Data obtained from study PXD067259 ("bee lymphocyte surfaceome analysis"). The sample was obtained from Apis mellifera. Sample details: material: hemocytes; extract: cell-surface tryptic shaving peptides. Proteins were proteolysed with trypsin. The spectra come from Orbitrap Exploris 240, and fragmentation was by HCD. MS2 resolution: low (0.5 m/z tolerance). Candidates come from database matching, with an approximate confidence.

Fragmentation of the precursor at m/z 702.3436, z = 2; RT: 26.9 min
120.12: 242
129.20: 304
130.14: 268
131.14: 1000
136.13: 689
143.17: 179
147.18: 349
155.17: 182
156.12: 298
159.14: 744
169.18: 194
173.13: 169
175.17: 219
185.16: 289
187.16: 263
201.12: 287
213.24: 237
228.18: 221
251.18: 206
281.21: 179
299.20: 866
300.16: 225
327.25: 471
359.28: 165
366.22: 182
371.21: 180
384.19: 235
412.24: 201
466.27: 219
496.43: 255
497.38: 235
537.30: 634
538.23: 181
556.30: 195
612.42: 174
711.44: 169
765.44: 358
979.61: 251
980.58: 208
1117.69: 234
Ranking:
  SAEGSDFVDHLVK (65%)
Peak labels: imm F 120.12, y1-H2O 129.20, a2 131.14, y1 147.18, b2 159.14, y2-H2O 228.18, b4-H2O 327.25, y3 359.28, y4 496.43